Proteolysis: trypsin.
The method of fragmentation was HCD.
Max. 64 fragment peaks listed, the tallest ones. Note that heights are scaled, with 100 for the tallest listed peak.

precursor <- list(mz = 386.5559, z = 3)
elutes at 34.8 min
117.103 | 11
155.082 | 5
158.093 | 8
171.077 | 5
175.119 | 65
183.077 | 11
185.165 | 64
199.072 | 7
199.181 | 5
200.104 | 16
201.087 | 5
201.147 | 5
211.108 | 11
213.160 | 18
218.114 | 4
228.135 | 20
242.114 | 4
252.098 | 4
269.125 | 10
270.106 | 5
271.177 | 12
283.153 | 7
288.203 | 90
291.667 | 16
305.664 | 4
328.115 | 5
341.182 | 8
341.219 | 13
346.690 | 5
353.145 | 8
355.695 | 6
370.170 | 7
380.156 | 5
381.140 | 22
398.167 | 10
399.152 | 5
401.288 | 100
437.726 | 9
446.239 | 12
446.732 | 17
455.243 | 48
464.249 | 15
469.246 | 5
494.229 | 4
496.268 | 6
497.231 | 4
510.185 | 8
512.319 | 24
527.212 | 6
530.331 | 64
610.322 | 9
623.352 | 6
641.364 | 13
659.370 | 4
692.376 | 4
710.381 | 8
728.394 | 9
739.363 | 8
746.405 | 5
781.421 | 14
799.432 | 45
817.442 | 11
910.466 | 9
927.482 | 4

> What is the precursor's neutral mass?
From (m/z − 1.00728) × 3 we get 1156.646 Da.

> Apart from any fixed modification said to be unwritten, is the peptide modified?
No modifications to list.

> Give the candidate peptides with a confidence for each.
  LVQASEELLR (99%)

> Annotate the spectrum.
401.288 [y3] | 288.203 [y2] | 175.119 [y1] | 530.331 [y4] | 185.165 [a2] | 799.432 [y7-H2O] | 512.319 [y4-H2O] | 228.135 [int VQ] | 213.160 [b2] | 200.104 [int QA] | 464.249 [y8-H2O^2] | 641.364 [y5-H2O] | 341.219 [b3] | 271.177 [y2-NH3] | 817.442 [y7] | 728.394 [y6-H2O] | 610.322 [b6-H2O] | 739.363 [b7-H2O] | 158.093 [y1-NH3] | 201.147 [y3^2] | 746.405 [y6] | 659.370 [y5] | 927.482 [y8-H2O]

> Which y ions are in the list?
y1, y2, y3, y4, y5, y6 and y7.

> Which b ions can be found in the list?
b2 and b3.